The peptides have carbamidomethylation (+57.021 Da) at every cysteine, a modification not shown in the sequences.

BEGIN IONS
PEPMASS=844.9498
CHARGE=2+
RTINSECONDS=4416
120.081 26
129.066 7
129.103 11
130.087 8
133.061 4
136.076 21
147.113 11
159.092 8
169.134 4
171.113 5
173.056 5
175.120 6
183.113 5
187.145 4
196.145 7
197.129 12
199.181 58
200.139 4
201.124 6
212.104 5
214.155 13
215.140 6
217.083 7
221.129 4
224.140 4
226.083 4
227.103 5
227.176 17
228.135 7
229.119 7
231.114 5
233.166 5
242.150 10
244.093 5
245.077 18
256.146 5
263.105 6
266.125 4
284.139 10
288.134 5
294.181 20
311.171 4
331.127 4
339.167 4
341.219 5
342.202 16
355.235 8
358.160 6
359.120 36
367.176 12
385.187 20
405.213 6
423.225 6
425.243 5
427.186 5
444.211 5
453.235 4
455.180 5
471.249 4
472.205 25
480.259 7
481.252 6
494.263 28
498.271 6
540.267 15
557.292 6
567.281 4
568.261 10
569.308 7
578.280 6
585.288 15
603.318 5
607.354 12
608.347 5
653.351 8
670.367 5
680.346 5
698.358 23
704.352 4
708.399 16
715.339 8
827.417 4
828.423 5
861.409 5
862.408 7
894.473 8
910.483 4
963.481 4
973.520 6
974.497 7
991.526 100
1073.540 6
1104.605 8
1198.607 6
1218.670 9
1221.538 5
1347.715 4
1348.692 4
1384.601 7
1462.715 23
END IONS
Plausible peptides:
#1 LIDENLPWTIAEFK 99%
Precursor error: +1.7 ppm; Matched intensity: 68%; Residues whose order the peaks leave open: none
Assigned peaks:
120.081 immonium F
129.103 y1-H2O
130.087 y1-NH3
147.113 y1
159.092 immonium W
187.145 int. TI-CO
197.129 int. TI-H2O
199.181 a2
200.139 int. NL-CO
201.124 int. ID-CO
215.140 int. TI
217.083 int. DE-CO
226.083 int. EN-H2O
227.176 b2
228.135 int. NL
229.119 int. ID
244.093 int. EN
245.077 int. DE
256.146 int. PW-CO
284.139 int. PW
288.134 int. WT
294.181 y2
342.202 b3
358.160 int. IDE
359.120 int. DEN
367.176 int. PWT-H2O
385.187 int. PWT
405.213 y3-H2O
423.225 y3
453.235 b4-H2O
471.249 b4
472.205 int. IDEN
494.263 y4
498.271 int. LPWT
557.292 a5
567.281 b5-H2O
568.261 b5-NH3
569.308 int. PWTIA
585.288 b5
607.354 y5
708.399 y6
894.473 y7
963.481 b8-H2O
973.520 y8-H2O
974.497 y8-NH3
991.526 y8
1104.605 y9
1218.670 y10
1347.715 y11
1462.715 y12
Apparently also in the isolation window: QLLFTTPNLNQHISGVILYEETFHQSTDK/4 at m/z 844.19, with b2 242.150, b3 355.235, y5 578.280, y6 715.339, y7 862.408, y10 1221.538, y11 1384.601

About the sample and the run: Protease: trypsin. Dissociation method: HCD.